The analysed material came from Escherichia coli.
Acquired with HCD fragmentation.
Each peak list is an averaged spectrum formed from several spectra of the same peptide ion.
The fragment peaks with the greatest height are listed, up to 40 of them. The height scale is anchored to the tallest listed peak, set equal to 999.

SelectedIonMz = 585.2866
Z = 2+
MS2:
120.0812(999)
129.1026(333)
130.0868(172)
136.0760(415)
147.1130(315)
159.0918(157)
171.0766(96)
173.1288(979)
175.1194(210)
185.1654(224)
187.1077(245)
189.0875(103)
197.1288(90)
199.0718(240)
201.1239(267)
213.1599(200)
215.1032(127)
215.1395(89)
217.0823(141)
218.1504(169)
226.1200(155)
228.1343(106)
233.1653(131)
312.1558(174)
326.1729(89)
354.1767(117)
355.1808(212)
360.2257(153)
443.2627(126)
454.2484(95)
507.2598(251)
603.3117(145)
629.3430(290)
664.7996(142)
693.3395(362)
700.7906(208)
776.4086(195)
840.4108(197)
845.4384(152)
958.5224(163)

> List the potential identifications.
{"ESLFWM[+15.9949]NVK": "almost certain, 99%"}

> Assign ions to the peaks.
120.0812 [imm. F] | 693.3395 [y5] | 129.1026 [y1-H2O] | 147.1130 [y1] | 629.3430 [y5-CH4SO] | 507.2598 [y4] | 199.0718 [b2-H2O] | 840.4108 [y6] | 776.4086 [y6-CH4SO] | 312.1558 [b3-H2O] | 130.0868 [y1-NH3] | 159.0918 [imm. W] | 360.2257 [y3] | 217.0823 [b2] | 443.2627 [y4-CH4SO] | 189.0875 [a2]

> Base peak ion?
Assignment for m/z 120.0812: imm. F, i.e. the immonium ion of phenylalanine.

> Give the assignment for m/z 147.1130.
m/z 147.1130, ion y1, the last residue (K), charge 1+.

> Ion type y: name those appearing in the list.
y1, y3, y4, y5 and y6.